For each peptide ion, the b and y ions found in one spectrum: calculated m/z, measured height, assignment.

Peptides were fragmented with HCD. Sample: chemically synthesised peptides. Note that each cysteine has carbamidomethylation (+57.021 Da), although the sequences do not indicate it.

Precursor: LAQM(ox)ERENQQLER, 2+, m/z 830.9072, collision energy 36
175.12 [100] "y1"
185.13 [15] "b2"
304.16 [13] "y2"
313.19 [17] "b3"
417.25 [22] "y3"
536.78 [52] "y8 2+"
545.30 [19] "y4"
601.30 [17] "y9 2+"
673.36 [6] "y5"
787.41 [32] "y6"
916.45 [32] "y7"

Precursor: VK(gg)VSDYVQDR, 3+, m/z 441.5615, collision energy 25
175.12 [9] "y1"
209.61 [3] "y3 2+"
259.14 [6] "y4 2+"
290.15 [10] "y2"
340.67 [2] "y5 2+"
342.21 [7] "b2"
403.71 [2] "b6 2+"
418.20 [100] "y3"
441.28 [5] "b3"
517.27 [38] "y4"
643.34 [26] "b5"
680.34 [5] "y5"
806.40 [54] "b6"
882.40 [2] "y7"
905.47 [3] "b7"

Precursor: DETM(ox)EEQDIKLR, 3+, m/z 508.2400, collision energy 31
175.12 [54] "y1"
245.08 [79] "b2"
265.19 [51] "y4 2+"
288.20 [38] "y2"
322.71 [5] "y5 2+"
386.74 [10] "y6 2+"
416.30 [71] "y3"
451.26 [22] "y7 2+"
515.78 [73] "y8 2+"
529.38 [39] "y4"
589.30 [73] "y9 2+"
639.82 [100] "y10 2+"
644.41 [42] "y5"
772.47 [59] "y6"
901.51 [47] "y7"
1030.55 [55] "y8"